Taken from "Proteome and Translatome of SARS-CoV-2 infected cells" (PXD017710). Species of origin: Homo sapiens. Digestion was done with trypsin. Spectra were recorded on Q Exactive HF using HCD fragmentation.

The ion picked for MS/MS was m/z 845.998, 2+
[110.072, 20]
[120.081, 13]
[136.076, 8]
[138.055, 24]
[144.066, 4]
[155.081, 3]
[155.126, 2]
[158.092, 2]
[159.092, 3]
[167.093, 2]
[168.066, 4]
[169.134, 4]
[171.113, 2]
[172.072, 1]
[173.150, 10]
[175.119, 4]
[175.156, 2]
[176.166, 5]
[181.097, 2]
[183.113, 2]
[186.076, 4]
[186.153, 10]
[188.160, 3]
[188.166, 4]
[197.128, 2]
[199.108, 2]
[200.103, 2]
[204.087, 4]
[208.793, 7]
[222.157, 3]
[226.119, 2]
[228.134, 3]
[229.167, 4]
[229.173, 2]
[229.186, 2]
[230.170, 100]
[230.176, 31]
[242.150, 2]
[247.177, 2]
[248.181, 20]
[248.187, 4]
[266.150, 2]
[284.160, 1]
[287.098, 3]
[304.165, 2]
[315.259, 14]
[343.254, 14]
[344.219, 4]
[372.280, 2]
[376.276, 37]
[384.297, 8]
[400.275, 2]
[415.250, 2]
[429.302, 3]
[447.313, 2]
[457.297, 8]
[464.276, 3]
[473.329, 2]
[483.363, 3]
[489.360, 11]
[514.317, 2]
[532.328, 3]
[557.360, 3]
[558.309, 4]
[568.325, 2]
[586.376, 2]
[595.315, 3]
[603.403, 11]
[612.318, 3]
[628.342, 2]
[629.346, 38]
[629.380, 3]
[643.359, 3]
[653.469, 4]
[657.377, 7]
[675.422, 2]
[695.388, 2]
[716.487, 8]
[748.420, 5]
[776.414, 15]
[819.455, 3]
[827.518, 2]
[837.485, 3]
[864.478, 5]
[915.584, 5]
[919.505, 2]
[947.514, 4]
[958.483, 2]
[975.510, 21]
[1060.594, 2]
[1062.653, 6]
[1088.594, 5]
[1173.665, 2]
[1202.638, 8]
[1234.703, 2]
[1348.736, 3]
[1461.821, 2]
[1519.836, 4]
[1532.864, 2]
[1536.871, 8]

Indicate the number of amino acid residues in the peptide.
Length: 11 residues.

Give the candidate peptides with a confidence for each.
{"[TMT6plex]-LNGDFAQLNLK[TMT6plex]": "99%"}

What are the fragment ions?
120.081 F immonium, 230.170 cleaved tag, 287.098 int. NGD, 315.259 a1, 343.254 b1, 376.276 y1, 429.302 a2, 457.297 b2, 489.360 y2, 514.317 b3, 586.376 y3-NH3, 603.403 y3, 612.318 b4-NH3, 629.346 b4, 716.487 y4, 748.420 a5, 776.414 b5, 827.518 y5-NH3, 837.485 precursor-NH3++, 915.584 y6, 947.514 a7, 958.483 b7-NH3, 975.510 b7, 1060.594 a8, 1062.653 y7, 1088.594 b8, 1202.638 b9, 1234.703 y9, 1348.736 y10